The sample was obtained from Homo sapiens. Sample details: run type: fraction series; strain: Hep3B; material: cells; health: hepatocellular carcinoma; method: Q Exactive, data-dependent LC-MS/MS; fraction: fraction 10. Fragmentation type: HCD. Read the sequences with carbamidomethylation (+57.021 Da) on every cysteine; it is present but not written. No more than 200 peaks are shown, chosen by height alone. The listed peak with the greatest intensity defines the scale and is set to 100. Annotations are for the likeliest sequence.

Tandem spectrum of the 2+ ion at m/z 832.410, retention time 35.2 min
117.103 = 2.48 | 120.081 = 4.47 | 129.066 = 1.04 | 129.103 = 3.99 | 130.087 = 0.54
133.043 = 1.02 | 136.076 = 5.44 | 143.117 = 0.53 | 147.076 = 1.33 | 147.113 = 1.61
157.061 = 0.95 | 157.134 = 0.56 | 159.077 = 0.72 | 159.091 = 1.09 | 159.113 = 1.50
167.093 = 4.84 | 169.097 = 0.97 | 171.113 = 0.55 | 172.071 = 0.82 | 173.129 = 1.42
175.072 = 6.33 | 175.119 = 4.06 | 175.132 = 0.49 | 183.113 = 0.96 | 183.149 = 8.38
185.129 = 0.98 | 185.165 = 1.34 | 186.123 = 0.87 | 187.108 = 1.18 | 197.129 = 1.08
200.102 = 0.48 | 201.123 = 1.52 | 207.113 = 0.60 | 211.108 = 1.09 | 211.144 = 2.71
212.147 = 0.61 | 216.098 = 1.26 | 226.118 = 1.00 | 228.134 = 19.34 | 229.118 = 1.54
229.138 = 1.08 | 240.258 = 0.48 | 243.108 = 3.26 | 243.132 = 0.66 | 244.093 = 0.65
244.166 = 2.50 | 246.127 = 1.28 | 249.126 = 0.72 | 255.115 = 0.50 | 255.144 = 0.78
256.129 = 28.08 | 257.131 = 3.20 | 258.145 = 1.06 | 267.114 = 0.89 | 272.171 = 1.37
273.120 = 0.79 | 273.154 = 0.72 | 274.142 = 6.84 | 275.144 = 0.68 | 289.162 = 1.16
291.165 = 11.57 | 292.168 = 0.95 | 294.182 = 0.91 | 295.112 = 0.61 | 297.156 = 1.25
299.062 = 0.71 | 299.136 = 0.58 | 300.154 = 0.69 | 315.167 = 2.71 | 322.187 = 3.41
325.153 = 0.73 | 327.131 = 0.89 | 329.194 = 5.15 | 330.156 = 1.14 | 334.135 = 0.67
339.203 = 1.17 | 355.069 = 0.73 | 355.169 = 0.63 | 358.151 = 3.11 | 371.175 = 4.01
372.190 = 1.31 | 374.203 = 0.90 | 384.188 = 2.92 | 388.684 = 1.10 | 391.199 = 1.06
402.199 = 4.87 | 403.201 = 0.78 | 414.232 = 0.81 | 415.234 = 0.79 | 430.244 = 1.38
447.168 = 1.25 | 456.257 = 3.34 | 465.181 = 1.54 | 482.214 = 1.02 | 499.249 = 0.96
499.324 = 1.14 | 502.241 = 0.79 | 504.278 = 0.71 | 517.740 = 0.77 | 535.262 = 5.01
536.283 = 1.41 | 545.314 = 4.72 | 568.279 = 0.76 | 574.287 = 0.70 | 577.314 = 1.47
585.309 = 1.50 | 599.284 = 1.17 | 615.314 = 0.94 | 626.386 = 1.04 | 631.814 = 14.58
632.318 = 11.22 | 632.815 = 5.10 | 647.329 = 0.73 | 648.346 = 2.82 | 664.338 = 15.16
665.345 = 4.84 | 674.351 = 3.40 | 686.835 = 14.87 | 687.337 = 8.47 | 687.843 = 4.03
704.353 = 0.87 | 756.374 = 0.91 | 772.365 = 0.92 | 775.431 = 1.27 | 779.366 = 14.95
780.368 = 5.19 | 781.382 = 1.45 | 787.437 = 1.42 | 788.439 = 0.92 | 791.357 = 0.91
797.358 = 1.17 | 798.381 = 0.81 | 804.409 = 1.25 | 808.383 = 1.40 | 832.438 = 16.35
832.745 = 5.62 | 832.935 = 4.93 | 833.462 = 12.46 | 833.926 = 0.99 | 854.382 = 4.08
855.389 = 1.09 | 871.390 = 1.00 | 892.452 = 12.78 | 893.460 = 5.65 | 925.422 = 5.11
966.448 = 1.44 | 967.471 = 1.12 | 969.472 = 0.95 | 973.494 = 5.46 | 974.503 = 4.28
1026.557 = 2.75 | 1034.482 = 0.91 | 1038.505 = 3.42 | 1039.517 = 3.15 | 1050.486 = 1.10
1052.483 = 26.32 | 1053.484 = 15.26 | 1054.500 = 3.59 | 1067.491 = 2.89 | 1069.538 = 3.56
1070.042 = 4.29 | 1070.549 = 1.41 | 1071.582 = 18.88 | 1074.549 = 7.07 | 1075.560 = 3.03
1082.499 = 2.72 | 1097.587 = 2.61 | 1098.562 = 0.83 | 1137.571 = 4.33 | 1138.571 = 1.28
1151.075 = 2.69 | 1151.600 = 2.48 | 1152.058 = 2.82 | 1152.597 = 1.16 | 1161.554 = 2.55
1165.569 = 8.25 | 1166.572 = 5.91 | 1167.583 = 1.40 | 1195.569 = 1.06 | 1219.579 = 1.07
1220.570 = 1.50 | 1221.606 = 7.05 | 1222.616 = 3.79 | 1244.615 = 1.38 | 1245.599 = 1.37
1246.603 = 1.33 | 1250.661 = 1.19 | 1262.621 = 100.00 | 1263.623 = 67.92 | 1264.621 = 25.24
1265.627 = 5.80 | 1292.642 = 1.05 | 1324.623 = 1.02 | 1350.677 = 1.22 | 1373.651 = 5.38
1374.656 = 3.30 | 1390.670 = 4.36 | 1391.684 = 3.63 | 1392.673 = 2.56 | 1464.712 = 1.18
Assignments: 175.119 y1 +R, 272.171 y2 +P, 329.194 y3 +G, 430.244 y4 +T, 577.314 y5 +F, 664.338 y6 +S, 779.366 y7 +D, 892.452 y8 +L, 1052.483 y9 +C, 1165.569 y10 +I, 1262.621 y11 +P, 631.814 y11²⁺, 1390.670 y12 +Q, 175.072 b2 +SS, 274.142 b3 +V, 402.199 b4 +Q, 499.249 b5 +P, 772.365 b7 +IC, 255.144 y2-NH3, 1034.482 y9-H2O, 517.740 y9-H2O²⁺, 574.287 y10-H2O²⁺, 1244.615 y11-H2O, 1245.599 y11-NH3, 1373.651 y12-NH3, 686.835 y12-H2O²⁺, 157.061 b2-H2O, 256.129 b3-H2O, 384.188 b4-H2O, 147.076 a2, 374.203 a4, 159.077 TG internal, 159.113 SV-CO internal, 169.097 SV-H2O internal, 183.149 PI-CO internal, 187.108 SV internal, 201.123 LD-CO internal, 211.144 PI internal, 226.118 QP internal, 228.134 VQ internal, 229.118 LD internal, 297.156 SVQ-H2O internal, 315.167 SVQ internal, 339.203 QPI internal, 371.175 PIC internal, 403.201 FTGP internal, 599.284 PICLD internal, 120.081 F immonium, 133.043 C(cam) immonium, 212.147 PI internal iso1, 229.138 VQ internal iso1, 257.131 b3-H2O iso1, 275.144 b3 iso1, 632.318 y11²⁺ iso1, 632.815 y11²⁺ iso2, 665.345 y6 iso1, 687.337 y12-H2O²⁺ iso1, 687.843 y12-H2O²⁺ iso2, 780.368 y7 iso1, 893.460 y8 iso1, 1053.484 y9 iso1, 1166.572 y10 iso1, 1167.583 y10 iso2, 1246.603 y11-NH3 iso1, 1263.623 y11 iso1, 1264.621 y11 iso2, 1265.627 y11 iso3, 1374.656 y12-NH3 iso1, 1391.684 y12 iso1
Sequences that fit:
  SSVQPICLDSFTGPR	high
Modified residues: only the fixed ones
Theoretical neutral mass: 1662.8036 Da
Explained intensity: 64%
Bond coverage: 13 of 14
Taxon: Homo sapiens
Order taken from the database: none